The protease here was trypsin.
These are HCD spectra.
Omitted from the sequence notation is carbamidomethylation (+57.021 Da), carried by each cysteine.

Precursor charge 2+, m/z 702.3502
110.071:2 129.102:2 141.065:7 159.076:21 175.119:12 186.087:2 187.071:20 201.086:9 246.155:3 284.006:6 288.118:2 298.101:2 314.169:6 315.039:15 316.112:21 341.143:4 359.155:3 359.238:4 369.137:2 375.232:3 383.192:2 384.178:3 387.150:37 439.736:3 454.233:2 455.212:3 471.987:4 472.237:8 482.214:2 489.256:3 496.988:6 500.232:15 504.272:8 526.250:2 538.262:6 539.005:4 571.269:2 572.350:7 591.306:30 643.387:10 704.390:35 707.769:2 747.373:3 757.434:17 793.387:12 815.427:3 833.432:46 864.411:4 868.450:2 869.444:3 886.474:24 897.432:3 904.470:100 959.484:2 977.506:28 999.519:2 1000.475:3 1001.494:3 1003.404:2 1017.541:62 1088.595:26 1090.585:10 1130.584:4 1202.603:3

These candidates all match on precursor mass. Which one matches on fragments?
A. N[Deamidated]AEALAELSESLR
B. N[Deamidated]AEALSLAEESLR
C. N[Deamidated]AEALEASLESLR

Answer: A

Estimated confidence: almost certain, 99%
Identified fragments: 175.119 = y1; 375.232 = y3; 504.272 = y4; 591.306 = y5; 704.390 = y6; 833.432 = y7; 904.470 = y8; 1017.541 = y9; 1088.595 = y10; 187.071 = b2; 316.112 = b3; 387.150 = b4; 500.232 = b5; 571.269 = b6; 815.427 = y7-H2O; 298.101 = b3-H2O; 369.137 = b4-H2O; 159.076 = a2; 288.118 = a3; 359.155 = a4; 472.237 = a5; 201.086 = internal-AE; 314.169 = internal-EAL